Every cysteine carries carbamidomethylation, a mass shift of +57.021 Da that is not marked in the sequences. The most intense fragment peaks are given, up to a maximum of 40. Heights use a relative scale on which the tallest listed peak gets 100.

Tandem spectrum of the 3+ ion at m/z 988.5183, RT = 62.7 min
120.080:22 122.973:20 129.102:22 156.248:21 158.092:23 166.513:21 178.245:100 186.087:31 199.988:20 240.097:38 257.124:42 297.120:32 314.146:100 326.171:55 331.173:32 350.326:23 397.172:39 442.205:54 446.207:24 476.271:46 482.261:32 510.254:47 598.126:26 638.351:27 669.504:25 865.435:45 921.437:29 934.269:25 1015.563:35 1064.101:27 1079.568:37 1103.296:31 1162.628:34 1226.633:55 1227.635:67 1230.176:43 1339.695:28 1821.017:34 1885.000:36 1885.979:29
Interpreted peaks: [(476.271, "y4"), (865.435, "y7 +EM(+15.99)L"), (1226.633, "y10 +FTI"), (186.087, "b2 +NA"), (314.146, "b3 +Q"), (442.205, "b4 +Q"), (1885.000, "b17"), (129.102, "y1-H2O"), (1015.563, "y9-CH4SO"), (1821.017, "y16-CH4SO"), (297.120, "b3-NH3"), (158.092, "a2"), (326.171, "int. PDI"), (397.172, "int. PSPD"), (510.254, "int. PSPDI"), (638.351, "int. PSPDIK"), (120.080, "imm F"), (1227.635, "y10 isotope")]
Likeliest peptide: NAQQPSPDIKPFSTLIFTIEM(+15.99)LSIEK (confidence 90%)
Modified residues: oxidation on M21
Formula: C134H215N31O42S
Error: -1.0 ppm
Precursor neutral mass: 2962.533 Da
Stretches of unproven order: N1-A2, P5-I16, T18-I19, E20-L22, S23-K26

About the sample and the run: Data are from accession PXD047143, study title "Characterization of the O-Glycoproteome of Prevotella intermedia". Organism: Prevotella intermedia ATCC 25611 = DSM 20706. The sample: strain: ATCC 25611. Digestion: trypsin. The measurements were made on Orbitrap Fusion Lumos.